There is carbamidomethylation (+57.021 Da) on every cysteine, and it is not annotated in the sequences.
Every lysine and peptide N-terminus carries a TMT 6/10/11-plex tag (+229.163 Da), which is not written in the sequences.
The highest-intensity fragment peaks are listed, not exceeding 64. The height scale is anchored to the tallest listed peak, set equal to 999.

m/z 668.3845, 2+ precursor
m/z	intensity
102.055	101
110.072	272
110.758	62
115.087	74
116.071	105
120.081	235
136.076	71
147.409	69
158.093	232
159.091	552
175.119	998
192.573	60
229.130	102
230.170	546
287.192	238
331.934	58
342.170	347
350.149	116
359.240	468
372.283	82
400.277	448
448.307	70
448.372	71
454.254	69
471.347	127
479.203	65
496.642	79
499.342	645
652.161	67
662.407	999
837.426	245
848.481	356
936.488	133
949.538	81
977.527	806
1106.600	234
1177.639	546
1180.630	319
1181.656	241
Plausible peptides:
- GLVYWEIAR 99%
Monoisotopic mass: 1334.7550 Da; Precursor error: -0.4 ppm; Intensity explained: 71%; Bonds covered: 7 of 8; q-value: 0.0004; Observed mass: 1334.754 Da; Specificity: one end was not made by the enzyme; Residues whose order the peaks leave open: I7-A8
Interpreted peaks: 662.407 (b4), 175.119 (y1), 977.527 (b6), 499.342 (b3), 159.091 (immonium W), 230.170 (whole tag), 359.240 (y3), 400.277 (b2), 848.481 (b5), 837.426 (y6), 287.192 (b1), 158.093 (y1-NH3), 936.488 (y7), 471.347 (a3), 350.149 (internal YW), 229.130 (y2-NH3), 102.055 (immonium E), 372.283 (a2), 949.538 (a6), 136.076 (immonium Y)

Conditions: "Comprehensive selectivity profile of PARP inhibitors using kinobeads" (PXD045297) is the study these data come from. Taxonomy: Homo sapiens. Sample conditions: material: lysate mix of HEK293, K-562, HepG2 cells and placenta; method: kinobeads pull-down, TMT labelled. Digestion protease: trypsin.